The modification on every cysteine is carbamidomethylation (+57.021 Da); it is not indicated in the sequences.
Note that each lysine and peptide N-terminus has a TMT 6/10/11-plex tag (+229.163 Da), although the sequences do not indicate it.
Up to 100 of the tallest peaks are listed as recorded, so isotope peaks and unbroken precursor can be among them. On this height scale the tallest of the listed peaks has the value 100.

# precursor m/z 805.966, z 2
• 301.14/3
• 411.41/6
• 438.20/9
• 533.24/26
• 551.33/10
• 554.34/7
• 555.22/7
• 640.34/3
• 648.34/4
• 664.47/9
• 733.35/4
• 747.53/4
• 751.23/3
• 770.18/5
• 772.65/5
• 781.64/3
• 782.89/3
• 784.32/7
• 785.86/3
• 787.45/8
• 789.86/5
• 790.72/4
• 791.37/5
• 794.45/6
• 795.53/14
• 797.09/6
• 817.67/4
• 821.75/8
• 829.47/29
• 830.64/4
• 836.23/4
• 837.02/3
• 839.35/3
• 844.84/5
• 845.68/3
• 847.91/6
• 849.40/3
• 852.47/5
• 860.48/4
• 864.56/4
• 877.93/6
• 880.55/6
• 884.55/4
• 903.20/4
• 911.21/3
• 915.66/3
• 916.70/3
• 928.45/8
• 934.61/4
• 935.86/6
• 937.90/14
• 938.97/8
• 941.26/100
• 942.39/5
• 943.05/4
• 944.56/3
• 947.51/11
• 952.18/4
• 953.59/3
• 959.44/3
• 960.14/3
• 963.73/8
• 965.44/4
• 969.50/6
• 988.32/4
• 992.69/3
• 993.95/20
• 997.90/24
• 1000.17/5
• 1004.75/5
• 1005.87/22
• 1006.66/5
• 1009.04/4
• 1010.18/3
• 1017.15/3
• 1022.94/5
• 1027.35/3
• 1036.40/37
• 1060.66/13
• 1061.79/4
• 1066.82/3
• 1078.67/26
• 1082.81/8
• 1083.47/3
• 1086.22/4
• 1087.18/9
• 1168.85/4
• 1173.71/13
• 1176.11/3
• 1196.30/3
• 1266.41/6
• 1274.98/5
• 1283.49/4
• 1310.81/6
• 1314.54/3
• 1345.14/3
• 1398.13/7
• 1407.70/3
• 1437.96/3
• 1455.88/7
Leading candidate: AHLLSLVDVMQR
Assignment confidence: very high, 99%
Other contenders: none
Modifications: only the fixed ones; Molecular formula: C68[13C]4H124N19[15N]O19S; Theoretical neutral mass: 1609.9177 Da; Matched intensity: 19%; Backbone bonds with an ion: 8 of 11; Taxon: Homo sapiens; Order not fixed by the main ion series: V9-R12
Ions assigned: 301.14 [b1], 438.20 [b2], 533.24 [y4], 551.33 [b3], 648.34 [y5], 664.47 [b4], 860.48 [y7], 864.56 [b6], 947.51 [y8], 963.73 [b7], 1060.66 [y9 or b8-H2O], 1078.67 [b8], 1173.71 [y10], 1310.81 [y11]

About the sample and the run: Sample organism: Homo sapiens. The protease used was trypsin. Acquired on Orbitrap Fusion with CID. Low-resolution MS/MS; allow 0.5 m/z on fragment masses.